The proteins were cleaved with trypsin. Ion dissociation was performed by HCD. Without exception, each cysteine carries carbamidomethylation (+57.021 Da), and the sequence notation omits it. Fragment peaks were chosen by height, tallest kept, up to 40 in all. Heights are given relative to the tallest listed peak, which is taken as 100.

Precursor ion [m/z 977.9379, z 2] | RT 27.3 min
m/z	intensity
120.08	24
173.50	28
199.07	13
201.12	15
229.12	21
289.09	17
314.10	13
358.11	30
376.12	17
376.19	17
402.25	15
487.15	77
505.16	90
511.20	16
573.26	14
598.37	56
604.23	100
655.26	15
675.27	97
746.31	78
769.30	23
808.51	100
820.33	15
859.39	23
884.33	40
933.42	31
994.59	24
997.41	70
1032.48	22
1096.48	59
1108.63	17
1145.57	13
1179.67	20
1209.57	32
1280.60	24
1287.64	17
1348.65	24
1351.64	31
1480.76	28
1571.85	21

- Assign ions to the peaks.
  - int. EV-CO, 201.12
- int. EV, 229.12
- b2, 289.09
- b3-H2O, 358.11
- b3, 376.12
- b4-H2O, 487.15
- b4, 505.16
- y4, 511.20
- b5, 604.23
- y6, 655.26
- b6, 675.27
- b7, 746.31
- y7, 769.30
- y8-CH4SO, 820.33
- b8, 859.39
- y8, 884.33
- y9-CH4SO, 933.42
- y9, 997.41
- y10-CH4SO, 1032.48
- y10, 1096.48
- y11-CH4SO, 1145.57
- y11, 1209.57
- y12, 1280.60
- y13-CH4SO, 1287.64
- y13, 1351.64

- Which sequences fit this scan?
  [+42.0106]-MDSEVAALVIDNGSGM[+15.9949]CK (very high)

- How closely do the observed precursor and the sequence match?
  The theoretical m/z is 977.9314, which gives an error of +6.7 ppm.

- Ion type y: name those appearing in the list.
  y4, y6, y7, y8, y9, y10, y11, y12 and y13.